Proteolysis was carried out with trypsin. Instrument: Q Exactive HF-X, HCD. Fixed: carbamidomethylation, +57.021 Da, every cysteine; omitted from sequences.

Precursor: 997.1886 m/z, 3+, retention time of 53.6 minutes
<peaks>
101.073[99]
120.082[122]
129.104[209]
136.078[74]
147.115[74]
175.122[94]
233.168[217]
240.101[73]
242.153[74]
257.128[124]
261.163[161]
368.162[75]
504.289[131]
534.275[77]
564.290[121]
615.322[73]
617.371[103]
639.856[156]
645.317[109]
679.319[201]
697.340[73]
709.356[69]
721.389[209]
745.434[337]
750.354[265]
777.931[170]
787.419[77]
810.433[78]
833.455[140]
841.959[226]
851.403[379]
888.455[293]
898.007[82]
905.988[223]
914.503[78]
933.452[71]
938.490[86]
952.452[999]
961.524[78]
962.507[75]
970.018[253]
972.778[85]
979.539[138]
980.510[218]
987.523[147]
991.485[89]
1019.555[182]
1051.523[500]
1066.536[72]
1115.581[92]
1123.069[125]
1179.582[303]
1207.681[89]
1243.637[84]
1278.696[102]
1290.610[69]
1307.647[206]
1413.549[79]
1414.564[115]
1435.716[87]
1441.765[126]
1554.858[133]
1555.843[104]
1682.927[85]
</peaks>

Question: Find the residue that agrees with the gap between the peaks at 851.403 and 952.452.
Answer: The spacing of 101.049 matches threonine (T), whose residue mass is 101.048.

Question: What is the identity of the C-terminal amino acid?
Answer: Residue: arginine (R).

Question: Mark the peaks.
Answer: 175.12 = y1+ +R, 564.29 = y4+ +EM(ox)L, 679.32 = y5+ +D, 750.35 = y6+ +A, 851.40 = y7+ +T, 952.45 = y8+ +T, 1051.52 = y9+ +V, 1179.58 = y10+ +Q, 1307.65 = y11+ +Q, 1435.72 = y12+ +Q, 1123.07 = y19++, 1243.64 = y21++ +LQ, 504.29 = b4+, 617.37 = b5+ +L, 745.43 = b6+ +Q, 979.54 = b8+ +PH, 1278.70 = b11+ +EVA, 639.86 = b11++, 1441.77 = b12+ +Y, 721.39 = b12++, 1554.86 = b13+ +L, 777.93 = b13++, 1682.93 = b14+ +Q, 841.96 = b14++, 905.99 = b15++ +Q, 970.02 = b16++ +Q, 1019.56 = b17++ +V, 615.32 = y5-CH4SO+, 888.46 = y8-CH4SO+, 987.52 = y9-CH4SO+, 1115.58 = y10-CH4SO+, 1290.61 = y11-NH3+, 645.32 = y11-H2O++, 709.36 = y12-H2O++, 833.46 = b14-NH3++, 233.17 = int FL-CO, 242.15 = int LQ, 257.13 = int QQ, 261.16 = int FL, 534.28 = int PHEVA, 697.34 = int PHEVAY, 101.07 = imm(Q), 120.08 = imm(F), 136.08 = imm(Y)

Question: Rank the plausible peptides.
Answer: IDKFLQPHEVAYLQQQVTTADEM(ox)LR
Estimated confidence: confident
Also possible: none found

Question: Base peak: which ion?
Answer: m/z 952.452 is labelled y8+, which refers to the last 8 residues (TTADEMLR), charge 1+.